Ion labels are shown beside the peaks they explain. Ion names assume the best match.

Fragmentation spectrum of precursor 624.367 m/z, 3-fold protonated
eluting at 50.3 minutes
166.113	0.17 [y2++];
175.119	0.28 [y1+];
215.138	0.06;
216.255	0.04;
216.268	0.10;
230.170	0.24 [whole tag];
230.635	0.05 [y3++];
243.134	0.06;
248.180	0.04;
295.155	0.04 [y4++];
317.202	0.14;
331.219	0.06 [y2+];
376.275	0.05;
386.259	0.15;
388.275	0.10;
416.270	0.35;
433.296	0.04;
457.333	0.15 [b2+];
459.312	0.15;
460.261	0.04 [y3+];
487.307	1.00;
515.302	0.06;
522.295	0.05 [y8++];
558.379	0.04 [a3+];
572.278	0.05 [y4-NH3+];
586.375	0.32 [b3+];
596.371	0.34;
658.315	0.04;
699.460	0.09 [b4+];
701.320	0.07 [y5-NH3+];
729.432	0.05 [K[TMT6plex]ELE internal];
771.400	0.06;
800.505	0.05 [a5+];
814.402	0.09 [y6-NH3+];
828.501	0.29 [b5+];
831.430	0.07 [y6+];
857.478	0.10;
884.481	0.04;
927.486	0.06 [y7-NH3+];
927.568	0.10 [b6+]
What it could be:
1. VK[TMT6plex]ELEVLLEEERR (confidence 0.99)
PTMs: a TMT 6/10/11-plex tag on K2 | Molecular formula: C79[13C]4H144N21[15N]O26 | Theoretical neutral mass: 1870.0727 Da | Bonds covered: 10 of 12 | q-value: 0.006 | Stretches of unproven order: V1-K2, L8-E9

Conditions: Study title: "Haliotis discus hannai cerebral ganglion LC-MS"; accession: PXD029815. Organism(s): Haliotis discus hannai. Conditions of this sample: run type: fraction series; material: cerebral ganglion; time of day: 00:00 (group D) and 12:00 (group L) mixed in TMT set. The proteins were cleaved with trypsin. How were the spectra acquired? On LTQ FT, using HCD.